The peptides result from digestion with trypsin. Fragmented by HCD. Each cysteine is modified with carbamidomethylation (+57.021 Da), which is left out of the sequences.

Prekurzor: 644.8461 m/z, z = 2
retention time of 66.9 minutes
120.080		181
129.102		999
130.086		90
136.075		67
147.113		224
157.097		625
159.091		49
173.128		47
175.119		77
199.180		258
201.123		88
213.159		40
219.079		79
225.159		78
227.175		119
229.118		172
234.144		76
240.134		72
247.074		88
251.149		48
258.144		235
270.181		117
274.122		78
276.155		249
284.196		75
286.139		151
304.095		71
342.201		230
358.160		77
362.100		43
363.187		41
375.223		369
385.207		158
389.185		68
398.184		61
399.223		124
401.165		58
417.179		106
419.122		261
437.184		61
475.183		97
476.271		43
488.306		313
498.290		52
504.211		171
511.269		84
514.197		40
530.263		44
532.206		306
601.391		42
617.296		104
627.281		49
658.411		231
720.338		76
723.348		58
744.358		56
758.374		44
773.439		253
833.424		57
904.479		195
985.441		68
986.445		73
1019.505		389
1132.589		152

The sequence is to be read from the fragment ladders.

Converting the precursor at m/z 644.8461 (2+) to neutral mass gives 1287.678 Da.

y series, C-terminal residue first, counted from water plus a proton (19.018):
y1 147.113: +128.095 = K
y2 276.155: +129.042 = E
y3 375.223: +99.068 = V
y4 488.306: +113.083 = L/I
y5 601.391: +113.085 = L/I
y6 658.411: +57.020 = G
y7 773.439: +115.028 = D
y8 904.479: +131.040 = M
y9 1019.505: +115.026 = D
y10 1132.589: +113.084 = L/I
Last y -> MH+ (whole peptide): 156.10 = a gap (could be R, or G + V, in either order)

b ladder, starting at 1.007 for a proton, read from the N-terminus:
b? 157.097: +156.090 = a gap (could be R, or G + V, in either order)
b? 270.181: +113.084 = L/I
b? 385.207: +115.026 = D

Reading, N- to C-terminus: [156.090]LDMDGLLVEK (unresolved stretches are given as masses). Leu and Ile weigh the same, so both are written L.

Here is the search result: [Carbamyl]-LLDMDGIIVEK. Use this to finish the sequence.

- [Carbamyl]-L: calculated 156.090, observed 156.090
Whole peptide: calculated 1287.674 Da, measured 1287.678.

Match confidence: high
Labelled peaks:
| m/z | ion |
|---|---|
| 129.102 | a1 |
| 130.086 | y1-NH3 |
| 147.113 | y1 |
| 157.097 | b1 |
| 199.180 | int(II-CO) |
| 201.123 | int(LD-CO) |
| 213.159 | int(IV) |
| 219.079 | int(DM-CO) |
| 227.175 | int(II) |
| 229.118 | int(LD) |
| 247.074 | int(DM) |
| 258.144 | y2-H2O |
| 270.181 | b2 |
| 276.155 | y2 |
| 284.196 | int(GII) |
| 286.139 | int(DGI) |
| 304.095 | int(MDG) |
| 342.201 | int(IVE) |
| 362.100 | int(DMD) |
| 375.223 | y3 |
| 385.207 | b3 |
| 399.223 | int(DGII) |
| 417.179 | int(MDGI) |
| 419.122 | int(DMDG) |
| 475.183 | int(LDMD) |
| 488.306 | y4 |
| 601.391 | y5 |
| 658.411 | y6 |
| 773.439 | y7 |
| 904.479 | y8 |
| 1019.505 | y9 |
| 1132.589 | y10 |